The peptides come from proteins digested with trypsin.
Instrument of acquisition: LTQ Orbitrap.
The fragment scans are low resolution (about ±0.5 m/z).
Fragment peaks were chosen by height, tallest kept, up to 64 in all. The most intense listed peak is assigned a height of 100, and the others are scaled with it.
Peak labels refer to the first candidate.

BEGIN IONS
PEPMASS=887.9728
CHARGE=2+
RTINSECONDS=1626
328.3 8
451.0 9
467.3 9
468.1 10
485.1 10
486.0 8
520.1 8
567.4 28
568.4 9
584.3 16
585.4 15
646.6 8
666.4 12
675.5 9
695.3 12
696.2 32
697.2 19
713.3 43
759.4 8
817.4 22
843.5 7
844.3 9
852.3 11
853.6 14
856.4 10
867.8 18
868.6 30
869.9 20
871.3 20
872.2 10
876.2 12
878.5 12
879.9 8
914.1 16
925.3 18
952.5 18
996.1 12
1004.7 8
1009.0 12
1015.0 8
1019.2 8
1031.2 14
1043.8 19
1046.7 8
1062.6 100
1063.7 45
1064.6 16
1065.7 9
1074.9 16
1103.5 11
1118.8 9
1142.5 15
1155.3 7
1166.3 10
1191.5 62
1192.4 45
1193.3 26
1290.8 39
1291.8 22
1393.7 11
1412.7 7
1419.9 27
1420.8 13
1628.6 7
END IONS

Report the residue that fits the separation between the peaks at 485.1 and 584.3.
For a gap of 99.2, the match is valine (V), with residue mass 99.1.

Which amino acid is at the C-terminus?
Residue: lysine (K).

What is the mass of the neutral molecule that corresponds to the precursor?
The value is 1773.931 Da, the product of (m/z − 1.00728) and 2.

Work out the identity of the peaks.
y6 666.4 | y7 852.3 | y9 1062.6 | y10 1191.5 | y11 1290.8 | y12 1419.9 | b5 485.1 | b6 584.3 | b7 713.3 | b15 1628.6 | y15-H2O++ 843.5 | b5-H2O 467.3 | b5-NH3 468.1 | b6-NH3 567.4 | b7-H2O 695.3 | b7-NH3 696.2 | b13-NH3 1393.7 | a4 328.3 | prec-NH3++ 879.9 | b6-NH3 iso1 568.4 | b7-NH3 iso1 697.2 | y9 iso1 1063.7 | y10 iso1 1192.4 | y11 iso1 1291.8 | y12 iso1 1420.8

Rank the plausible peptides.
AANVEVEPIWTSIFAK (confident)